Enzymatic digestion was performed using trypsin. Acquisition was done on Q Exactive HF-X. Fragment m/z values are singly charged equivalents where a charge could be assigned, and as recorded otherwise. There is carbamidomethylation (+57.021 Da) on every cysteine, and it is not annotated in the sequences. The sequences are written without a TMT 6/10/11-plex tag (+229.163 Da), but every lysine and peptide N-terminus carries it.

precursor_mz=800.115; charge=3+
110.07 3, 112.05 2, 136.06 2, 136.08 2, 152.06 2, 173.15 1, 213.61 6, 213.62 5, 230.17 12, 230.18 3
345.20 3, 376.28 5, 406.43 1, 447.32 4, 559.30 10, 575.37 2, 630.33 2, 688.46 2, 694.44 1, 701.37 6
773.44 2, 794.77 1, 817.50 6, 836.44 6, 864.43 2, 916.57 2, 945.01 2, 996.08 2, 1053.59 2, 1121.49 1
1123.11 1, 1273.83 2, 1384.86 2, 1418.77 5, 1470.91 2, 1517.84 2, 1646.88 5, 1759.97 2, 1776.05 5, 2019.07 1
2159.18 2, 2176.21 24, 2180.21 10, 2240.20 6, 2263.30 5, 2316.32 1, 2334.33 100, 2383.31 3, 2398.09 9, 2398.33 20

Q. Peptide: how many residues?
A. Residue count: 15.

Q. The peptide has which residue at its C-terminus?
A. Lysine (K).

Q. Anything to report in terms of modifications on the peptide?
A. Yes. To report: oxidation on M7.

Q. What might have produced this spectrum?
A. DVDAAYM(ox)NKVELQAK
Assignment confidence: 0.99
Lower-ranked matches: nothing close

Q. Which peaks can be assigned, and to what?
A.
mz,ion
136.08,immonium Y
230.17,whole tag
345.20,b1
376.28,y1
447.32,y2
559.30,b3
575.37,y3
630.33,b4
688.46,y4
694.44,y8^2
701.37,b5
817.50,y5
836.44,a6
864.43,b6
916.57,y6
1273.83,y7
1418.77,b9-64
1470.91,y9-64
1517.84,b10-64
1646.88,b11-64
1759.97,b12-64
1776.05,y12-64
2398.33,precursor

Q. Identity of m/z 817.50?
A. Peak m/z 817.50 -> y5: the last 5 residues (ELQAK), charge 1+.

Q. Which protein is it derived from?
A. Keratin, type II cytoskeletal 6A (KRT6A, P02538), residues 273 to 287 (not unique: other genes encoding it, 3).

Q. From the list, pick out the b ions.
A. b1, b3, b4, b5 and b6.

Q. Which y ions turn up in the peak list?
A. y1, y2, y3, y4, y5, y6, y7 and y8.